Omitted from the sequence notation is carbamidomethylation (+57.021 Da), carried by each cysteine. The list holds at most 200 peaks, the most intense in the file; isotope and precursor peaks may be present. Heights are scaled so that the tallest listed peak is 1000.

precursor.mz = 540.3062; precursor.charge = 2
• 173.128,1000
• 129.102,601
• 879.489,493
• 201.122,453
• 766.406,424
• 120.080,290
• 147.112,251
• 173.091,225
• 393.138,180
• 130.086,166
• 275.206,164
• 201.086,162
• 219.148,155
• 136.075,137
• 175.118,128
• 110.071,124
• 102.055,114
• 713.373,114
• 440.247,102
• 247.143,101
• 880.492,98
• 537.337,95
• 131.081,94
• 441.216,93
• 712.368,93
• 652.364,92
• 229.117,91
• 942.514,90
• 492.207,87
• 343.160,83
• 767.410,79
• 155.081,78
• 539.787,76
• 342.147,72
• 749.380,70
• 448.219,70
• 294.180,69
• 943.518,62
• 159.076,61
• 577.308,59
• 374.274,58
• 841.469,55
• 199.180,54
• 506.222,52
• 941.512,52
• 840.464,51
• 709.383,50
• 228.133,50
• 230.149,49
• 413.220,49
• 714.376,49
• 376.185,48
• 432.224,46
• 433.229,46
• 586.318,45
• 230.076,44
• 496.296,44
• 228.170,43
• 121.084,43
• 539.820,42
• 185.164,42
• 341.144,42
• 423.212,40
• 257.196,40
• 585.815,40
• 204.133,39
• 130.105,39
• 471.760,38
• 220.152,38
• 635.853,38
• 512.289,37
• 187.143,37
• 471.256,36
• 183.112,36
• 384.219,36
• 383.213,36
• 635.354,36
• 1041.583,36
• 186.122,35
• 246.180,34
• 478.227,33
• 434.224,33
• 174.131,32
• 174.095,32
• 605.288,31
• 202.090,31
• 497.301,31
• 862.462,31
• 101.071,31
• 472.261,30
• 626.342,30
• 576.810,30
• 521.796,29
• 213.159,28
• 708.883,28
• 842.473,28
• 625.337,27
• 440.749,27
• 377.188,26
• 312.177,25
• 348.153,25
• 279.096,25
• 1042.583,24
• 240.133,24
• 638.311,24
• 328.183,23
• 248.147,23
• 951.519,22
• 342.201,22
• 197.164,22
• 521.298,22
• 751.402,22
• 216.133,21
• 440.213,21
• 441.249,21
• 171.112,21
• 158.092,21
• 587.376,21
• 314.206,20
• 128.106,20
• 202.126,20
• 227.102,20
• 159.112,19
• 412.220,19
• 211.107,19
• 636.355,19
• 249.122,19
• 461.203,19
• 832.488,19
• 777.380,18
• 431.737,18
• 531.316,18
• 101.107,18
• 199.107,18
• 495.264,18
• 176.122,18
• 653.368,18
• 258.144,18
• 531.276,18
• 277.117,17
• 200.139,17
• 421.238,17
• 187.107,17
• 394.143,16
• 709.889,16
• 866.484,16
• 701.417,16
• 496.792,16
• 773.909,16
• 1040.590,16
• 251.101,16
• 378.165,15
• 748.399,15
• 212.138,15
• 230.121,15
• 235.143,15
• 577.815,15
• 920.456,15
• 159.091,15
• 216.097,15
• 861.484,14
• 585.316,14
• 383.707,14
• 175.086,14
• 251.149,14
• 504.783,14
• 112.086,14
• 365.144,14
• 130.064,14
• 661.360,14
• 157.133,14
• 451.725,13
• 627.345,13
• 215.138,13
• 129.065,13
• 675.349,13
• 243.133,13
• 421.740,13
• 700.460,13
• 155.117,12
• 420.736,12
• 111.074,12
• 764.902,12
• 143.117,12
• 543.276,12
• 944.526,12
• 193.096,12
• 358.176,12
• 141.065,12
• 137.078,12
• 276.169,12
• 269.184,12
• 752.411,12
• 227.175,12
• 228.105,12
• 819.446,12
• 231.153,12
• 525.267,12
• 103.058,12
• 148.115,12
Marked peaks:
imm. K 101.107
y1-H2O 129.102
y1-NH3 130.086
y1-H2O iso1 130.105
imm. Y 136.075
imm. Y iso1 137.078
y1 147.112
y1 iso1 148.115
a2 173.128
a2 iso1 174.131
b2-H2O 183.112
internal LI-CO 199.180
internal IN-CO 200.139
b2 201.122
b2 iso1 202.126
internal LI 227.175
internal IN 228.133
internal VK 228.170
internal ND 230.076
internal DY-CO 251.101
y2-H2O 257.196
y2 275.206
internal DY 279.096
b3 314.206
internal IND 343.160
y3 374.274
internal DYV 378.165
y6++ 383.707
internal NDY 393.138
internal NDY iso1 394.143
y7-NH3++ 431.737
y7++ 440.247
y7++ iso1 440.749
y7++ iso2 441.249
internal NDYV 492.207
internal INDY 506.222
b5-H2O 525.267
y4 537.337
b5 543.276
y5 652.364
y5 iso1 653.368
y6-H2O 748.399
y6-NH3 749.380
y6 766.406
y6 iso1 767.410
y7-H2O 861.484
y7-NH3 862.462
y7 879.489
y7 iso1 880.492
Best match: SLINDYVKK (very high, 99%)
Modified residues: none | Calculated mass: 1078.6023 Da | Error: -4.1 ppm | Backbone bonds with an ion: 7 of 8

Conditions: The protease used was trypsin. Measured on Q Exactive HF-X.